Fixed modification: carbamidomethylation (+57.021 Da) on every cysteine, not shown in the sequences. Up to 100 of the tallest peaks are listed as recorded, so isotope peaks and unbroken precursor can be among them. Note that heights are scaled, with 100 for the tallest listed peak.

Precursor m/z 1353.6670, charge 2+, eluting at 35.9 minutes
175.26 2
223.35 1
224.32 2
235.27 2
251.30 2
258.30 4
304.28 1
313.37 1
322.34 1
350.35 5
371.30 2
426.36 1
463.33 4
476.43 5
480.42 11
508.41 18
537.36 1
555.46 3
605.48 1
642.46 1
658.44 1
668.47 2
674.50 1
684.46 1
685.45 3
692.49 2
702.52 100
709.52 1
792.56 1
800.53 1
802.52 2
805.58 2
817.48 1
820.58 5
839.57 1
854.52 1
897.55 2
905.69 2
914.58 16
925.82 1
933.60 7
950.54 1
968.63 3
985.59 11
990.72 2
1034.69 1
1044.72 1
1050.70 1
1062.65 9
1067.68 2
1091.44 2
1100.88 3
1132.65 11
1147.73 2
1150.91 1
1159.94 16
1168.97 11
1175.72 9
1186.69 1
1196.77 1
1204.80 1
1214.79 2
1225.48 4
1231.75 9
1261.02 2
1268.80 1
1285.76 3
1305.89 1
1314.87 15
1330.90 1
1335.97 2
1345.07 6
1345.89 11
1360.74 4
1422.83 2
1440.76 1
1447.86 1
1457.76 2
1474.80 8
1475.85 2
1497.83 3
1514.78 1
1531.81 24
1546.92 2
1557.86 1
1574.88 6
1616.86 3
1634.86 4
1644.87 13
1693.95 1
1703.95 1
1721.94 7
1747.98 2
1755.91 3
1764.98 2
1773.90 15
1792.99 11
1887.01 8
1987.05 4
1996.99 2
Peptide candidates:
1) WAIHPSQIEIGNEVFAPDPETAER, 99%
Modifications: none; Elemental formula: C121H180N32O39; Precursor error: +4.0 ppm; Observed mass: 2705.319 Da
Fragment matches: 175.26 = y1 | 258.30 = b2 | 304.28 = y2 | 371.30 = b3 | 476.43 = y4 | 480.42 = a4 | 508.41 = b4 | 685.45 = y6-NH3 | 692.49 = b6 | 702.52 = y6 | 817.48 = y7 | 820.58 = b7 | 905.69 = a8 | 914.58 = y8 | 933.60 = b8 | 968.63 = y9-NH3 | 985.59 = y9 | 1062.65 = b9 | 1132.65 = y10 | 1159.94 = y21-H2O(2+) | 1168.97 = y21(2+) | 1175.72 = b10 | 1214.79 = b11-H2O | 1225.48 = y22(2+) | 1231.75 = y11 | 1261.02 = y23(2+) | 1360.74 = y12 | 1474.80 = y13 | 1475.85 = b13 | 1531.81 = y14 | 1574.88 = b14 | 1644.87 = y15 | 1721.94 = b15 | 1755.91 = y16-H2O | 1773.90 = y16 | 1792.99 = b16 | 1887.01 = y17 | 1987.05 = b18-H2O | 1996.99 = y18-H2O

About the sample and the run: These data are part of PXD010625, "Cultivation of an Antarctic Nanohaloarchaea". Sample conditions: run type: fraction series; organism: Candidatus Nanohaloarchaeum antarcticus with Halorubrum lacusprofundi (enrichment co-culture); material: cells (whole cell protein extract); extract: SDS-PAGE gel slice, in-gel trypsin digest; fraction: gel slice 52-95 kDa. Digestion of the proteins employed trypsin. Instrument = Orbitrap Fusion Lumos. Expect fragment mass errors of up to 0.5 m/z.